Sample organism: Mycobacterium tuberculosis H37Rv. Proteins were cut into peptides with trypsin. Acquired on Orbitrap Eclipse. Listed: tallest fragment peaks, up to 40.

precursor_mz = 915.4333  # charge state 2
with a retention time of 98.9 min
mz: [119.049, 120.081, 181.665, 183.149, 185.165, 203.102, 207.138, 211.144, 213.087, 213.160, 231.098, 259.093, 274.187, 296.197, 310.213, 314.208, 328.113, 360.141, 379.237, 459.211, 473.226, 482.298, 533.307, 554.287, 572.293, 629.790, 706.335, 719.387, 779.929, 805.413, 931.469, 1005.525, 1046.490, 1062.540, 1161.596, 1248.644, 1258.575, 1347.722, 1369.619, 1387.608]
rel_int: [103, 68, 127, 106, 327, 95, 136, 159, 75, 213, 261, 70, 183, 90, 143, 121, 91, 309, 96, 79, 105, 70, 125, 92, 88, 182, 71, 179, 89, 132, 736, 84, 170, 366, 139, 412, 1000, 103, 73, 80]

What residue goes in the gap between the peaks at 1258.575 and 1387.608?
With a residue mass of 129.043, glutamate (E) matches the gap of 129.033.

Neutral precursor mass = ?
1828.852 Da, from (m/z − 1.00728) × 2.

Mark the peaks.
533.307 y(4) | 719.387 y(5) +W | 931.469 y(7) +PD | 1046.490 y(8) +D | 1258.575 y(10) +PD | 629.790 y(10)++ | 1387.608 y(11) +E | 213.160 b(2) +VL | 314.208 b(3) +T | 572.293 b(5) +EE | 1369.619 y(11)-H2O | 296.197 b(3)-H2O | 554.287 b(5)-H2O | 185.165 a(2) | 203.102 TE-CO internal | 213.087 PD internal | 231.098 TE internal | 259.093 EE internal | 328.113 PDD internal | 360.141 TEE internal | 473.226 LTEE internal

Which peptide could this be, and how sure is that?
- VLTEEPDDPDWSWLK | 99%